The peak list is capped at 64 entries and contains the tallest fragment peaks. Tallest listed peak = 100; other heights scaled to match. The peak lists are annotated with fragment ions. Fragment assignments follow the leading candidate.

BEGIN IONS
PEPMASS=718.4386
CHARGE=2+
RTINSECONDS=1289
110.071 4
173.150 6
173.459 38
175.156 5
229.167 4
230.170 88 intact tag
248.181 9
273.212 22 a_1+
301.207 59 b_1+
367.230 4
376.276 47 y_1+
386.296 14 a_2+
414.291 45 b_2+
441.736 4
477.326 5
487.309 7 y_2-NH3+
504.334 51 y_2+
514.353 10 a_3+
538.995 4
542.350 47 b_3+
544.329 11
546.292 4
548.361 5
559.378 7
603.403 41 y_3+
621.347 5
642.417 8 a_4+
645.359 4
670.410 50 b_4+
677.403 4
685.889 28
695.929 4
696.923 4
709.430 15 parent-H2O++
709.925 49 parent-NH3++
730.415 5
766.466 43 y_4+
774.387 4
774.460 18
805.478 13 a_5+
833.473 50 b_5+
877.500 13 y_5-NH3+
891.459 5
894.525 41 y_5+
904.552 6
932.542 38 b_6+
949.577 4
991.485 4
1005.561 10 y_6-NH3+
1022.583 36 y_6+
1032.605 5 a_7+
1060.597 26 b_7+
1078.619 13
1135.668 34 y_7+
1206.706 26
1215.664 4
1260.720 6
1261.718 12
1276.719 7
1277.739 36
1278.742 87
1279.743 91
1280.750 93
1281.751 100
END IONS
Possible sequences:
- (tmt)-ALQQYVQK(tmt), 0.99
PTMs: a TMT 6/10/11-plex tag on the N-terminus and a TMT 6/10/11-plex tag on K8; Chemical formula: C60[13C]8H112N14[15N]2O17; Theoretical neutral mass: 1434.8600 Da; Explained intensity: 56%; Taxon: Homo sapiens

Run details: The biological source of the sample is Homo sapiens. The sample: material: sperm from semen; clinical group: normal. Peptides were produced with trypsin as the protease. MS instrument: Orbitrap Fusion | fragmentation: HCD.